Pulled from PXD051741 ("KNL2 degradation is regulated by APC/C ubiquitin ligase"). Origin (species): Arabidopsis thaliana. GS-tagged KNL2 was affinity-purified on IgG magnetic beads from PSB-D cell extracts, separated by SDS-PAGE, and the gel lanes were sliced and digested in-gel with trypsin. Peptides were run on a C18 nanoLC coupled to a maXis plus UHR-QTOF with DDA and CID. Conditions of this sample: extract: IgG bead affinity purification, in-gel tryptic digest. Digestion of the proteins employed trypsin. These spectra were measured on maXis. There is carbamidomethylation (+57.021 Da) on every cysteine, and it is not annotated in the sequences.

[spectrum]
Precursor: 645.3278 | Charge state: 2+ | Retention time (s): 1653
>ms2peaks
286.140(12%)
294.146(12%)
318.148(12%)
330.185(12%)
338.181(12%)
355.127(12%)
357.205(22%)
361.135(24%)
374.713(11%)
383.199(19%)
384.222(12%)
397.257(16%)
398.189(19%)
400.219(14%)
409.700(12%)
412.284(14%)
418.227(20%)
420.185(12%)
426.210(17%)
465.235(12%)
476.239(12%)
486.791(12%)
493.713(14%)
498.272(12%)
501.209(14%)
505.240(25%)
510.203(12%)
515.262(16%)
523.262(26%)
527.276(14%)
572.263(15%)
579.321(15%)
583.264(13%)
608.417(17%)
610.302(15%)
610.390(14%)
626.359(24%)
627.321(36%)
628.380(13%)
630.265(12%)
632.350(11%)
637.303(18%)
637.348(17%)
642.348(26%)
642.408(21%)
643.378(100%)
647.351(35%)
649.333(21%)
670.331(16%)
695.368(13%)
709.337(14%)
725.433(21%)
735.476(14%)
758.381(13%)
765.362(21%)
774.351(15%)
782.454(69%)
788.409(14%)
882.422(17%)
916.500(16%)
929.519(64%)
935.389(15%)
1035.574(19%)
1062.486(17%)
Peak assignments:
- 397.257: y3+
- 725.433: y7+
- 782.454: y8+
- 929.519: y9+
- 361.135: b4+
First choice: SGSEFGGGTLHIK, 90%
PTMs: none
Elemental formula: C56H88N16O19
Precursor error: -0.1 ppm
Cleavages seen: 4 of 12
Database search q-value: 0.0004
Precursor neutral mass: 1288.641 Da